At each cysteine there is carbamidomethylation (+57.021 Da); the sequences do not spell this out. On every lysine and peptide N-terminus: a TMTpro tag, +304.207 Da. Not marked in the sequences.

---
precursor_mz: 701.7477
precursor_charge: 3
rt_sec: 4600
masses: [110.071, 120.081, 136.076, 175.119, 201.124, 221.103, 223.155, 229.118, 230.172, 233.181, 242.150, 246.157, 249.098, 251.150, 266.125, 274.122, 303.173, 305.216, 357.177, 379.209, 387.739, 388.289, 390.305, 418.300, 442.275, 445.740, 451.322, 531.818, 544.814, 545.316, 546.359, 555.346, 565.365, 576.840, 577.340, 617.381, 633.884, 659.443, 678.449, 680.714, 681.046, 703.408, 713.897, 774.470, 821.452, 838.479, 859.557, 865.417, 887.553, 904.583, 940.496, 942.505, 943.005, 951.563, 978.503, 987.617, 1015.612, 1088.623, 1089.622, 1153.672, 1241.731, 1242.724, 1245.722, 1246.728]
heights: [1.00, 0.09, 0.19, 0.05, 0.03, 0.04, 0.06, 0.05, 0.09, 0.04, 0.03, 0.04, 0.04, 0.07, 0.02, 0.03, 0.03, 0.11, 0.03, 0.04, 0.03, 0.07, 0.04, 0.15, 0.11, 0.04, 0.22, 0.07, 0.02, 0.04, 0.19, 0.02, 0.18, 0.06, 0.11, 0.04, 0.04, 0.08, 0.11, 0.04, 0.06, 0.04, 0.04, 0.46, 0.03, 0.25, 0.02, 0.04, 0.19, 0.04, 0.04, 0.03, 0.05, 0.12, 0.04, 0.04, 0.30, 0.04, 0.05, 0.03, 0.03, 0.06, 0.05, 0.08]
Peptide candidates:
* LQIDIQHLCLNK [firm, 99%]
Modified residues: only the fixed ones
Chemical formula: C81[13C]14H161N21[15N]4O25S
Mass error: +2.2 ppm
Matched intensity: 69%
Cleavages seen: 11 of 11
Taxon: Homo sapiens
Order taken from the database: none
Peaks accounted for: H immonium 110.071, ID-CO internal 201.124, HL-CO internal 223.155, ID internal 229.118, QI internal 242.150, HL internal 251.150, QH internal 266.125, LC internal 274.122, tag ion 305.216, QID internal 357.177, IQH internal 379.209, a1 390.305, b1 418.300, y1 451.322, y6++ 544.814, b2 546.359, y2 565.365, b7++ 576.840, b3 659.443, y3 678.449, y9-H2O++ 713.897, b4 774.470, y4-NH3 821.452, y4 838.479, a5 859.557, b5 887.553, y5 951.563, a6 987.617, b6 1015.612, y6 1088.623, y6 isotope 1089.622

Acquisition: The sample material stems from Homo sapiens. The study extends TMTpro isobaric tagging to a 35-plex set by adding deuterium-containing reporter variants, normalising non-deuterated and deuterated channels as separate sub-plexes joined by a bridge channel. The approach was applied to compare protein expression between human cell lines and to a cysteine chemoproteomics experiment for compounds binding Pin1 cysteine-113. Experimental condition: material: cells. Proteolysis was carried out with trypsin. Frag. method: HCD.